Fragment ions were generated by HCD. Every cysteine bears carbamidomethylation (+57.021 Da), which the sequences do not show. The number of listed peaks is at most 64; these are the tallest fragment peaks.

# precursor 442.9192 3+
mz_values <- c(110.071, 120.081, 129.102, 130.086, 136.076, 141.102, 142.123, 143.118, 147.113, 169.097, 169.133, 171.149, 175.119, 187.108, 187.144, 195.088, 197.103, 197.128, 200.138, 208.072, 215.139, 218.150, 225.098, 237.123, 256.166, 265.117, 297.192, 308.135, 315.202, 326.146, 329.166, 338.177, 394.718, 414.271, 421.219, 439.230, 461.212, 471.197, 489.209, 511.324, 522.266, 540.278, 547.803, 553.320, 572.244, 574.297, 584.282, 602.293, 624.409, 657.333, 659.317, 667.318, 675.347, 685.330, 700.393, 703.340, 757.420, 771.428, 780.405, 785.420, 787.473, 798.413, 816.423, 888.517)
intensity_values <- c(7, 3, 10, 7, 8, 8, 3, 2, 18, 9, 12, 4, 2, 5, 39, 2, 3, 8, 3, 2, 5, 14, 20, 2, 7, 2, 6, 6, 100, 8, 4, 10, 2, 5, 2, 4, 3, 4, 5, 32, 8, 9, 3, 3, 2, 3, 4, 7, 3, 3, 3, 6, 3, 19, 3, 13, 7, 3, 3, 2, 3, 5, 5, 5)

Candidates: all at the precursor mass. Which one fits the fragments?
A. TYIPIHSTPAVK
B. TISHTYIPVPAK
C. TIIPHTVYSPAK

Candidate B. In terms of matched b and y ions, the counts are 3 for A, 14 for B and 4 for C.

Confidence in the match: confident
Identified fragments:
mz,ion
110.071,imm. H
129.102,y1-H2O
130.086,y1-NH3
136.076,imm. Y
141.102,internal PA-CO
147.113,y1
169.097,internal PA
187.144,a2
197.103,internal SH-CO
197.128,b2-H2O
200.138,y2-H2O
215.139,b2
218.150,y2
225.098,internal SH
237.123,internal TY-CO
256.166,y5++
265.117,internal TY
297.192,y3-H2O
308.135,internal SHT-H2O
315.202,y3
326.146,internal SHT
414.271,y4
421.219,b4-H2O
439.230,b4
489.209,internal SHTY
511.324,y5
522.266,b5-H2O
540.278,b5
547.803,y10-H2O++
624.409,y6
675.347,a6
685.330,b6-H2O
703.340,b6
787.473,y7
798.413,b7-H2O
816.423,b7
888.517,y8